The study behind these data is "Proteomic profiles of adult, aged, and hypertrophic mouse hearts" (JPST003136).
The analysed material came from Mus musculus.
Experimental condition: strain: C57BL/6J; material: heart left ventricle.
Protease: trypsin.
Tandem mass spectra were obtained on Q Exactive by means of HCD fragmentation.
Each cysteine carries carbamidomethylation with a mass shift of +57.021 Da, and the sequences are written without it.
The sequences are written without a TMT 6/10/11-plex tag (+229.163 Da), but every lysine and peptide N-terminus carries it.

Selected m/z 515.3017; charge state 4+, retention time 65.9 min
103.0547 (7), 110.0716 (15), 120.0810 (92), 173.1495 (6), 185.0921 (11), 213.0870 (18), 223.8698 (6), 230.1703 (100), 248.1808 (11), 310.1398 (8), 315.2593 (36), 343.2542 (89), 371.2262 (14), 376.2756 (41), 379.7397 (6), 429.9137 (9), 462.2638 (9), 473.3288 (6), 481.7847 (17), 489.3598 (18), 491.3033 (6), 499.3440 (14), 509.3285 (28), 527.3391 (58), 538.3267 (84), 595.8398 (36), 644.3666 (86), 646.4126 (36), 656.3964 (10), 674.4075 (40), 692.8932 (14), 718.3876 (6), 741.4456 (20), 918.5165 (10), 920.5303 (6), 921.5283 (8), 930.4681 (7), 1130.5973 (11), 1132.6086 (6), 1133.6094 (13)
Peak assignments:
- 376.2756: y(1) +K
- 379.7397: y(4)(2+) +PER
- 481.7847: y(6)(2+) +GF
- 538.3267: y(7)(2+) +L
- 595.8398: y(8)(2+) +D
- 644.3666: y(9)(2+) +P
- 429.9137: y(9)(3+)
- 692.8932: y(10)(2+) +P
- 462.2638: y(10)(3+)
- 343.2542: b(1) +I
- 527.3391: b(3) +PS
- 674.4075: b(4) +F
- 741.4456: y(4)-NH3
- 371.2262: y(4)-NH3(2+)
- 509.3285: b(3)-H2O
- 656.3964: b(4)-H2O
- 315.2593: a(1)
- 499.3440: a(3)
- 646.4126: a(4)
- 185.0921: int(PS)
- 213.0870: int(PD)
- 310.1398: int(PPD)
- 120.0810: immonium F
- 230.1703: cleaved tag
Proposed peptides:
#1 IPSFPPDLGFPERK	99%
Chemical formula: C92[13C]8H154N20[15N]2O24; Matched intensity: 86%; Backbone bonds with an ion: 9 of 13; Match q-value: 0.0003; Protein match: NADH dehydrogenase [ubiquinone] 1 beta subcomplex subunit 7 (Ndufb7, Q9CR61); Residues: 22-35; Protein's organism: Mus musculus; Observed mass: 2057.178 Da; Stretches of unproven order: P2-S3, G9-F10, P11-R13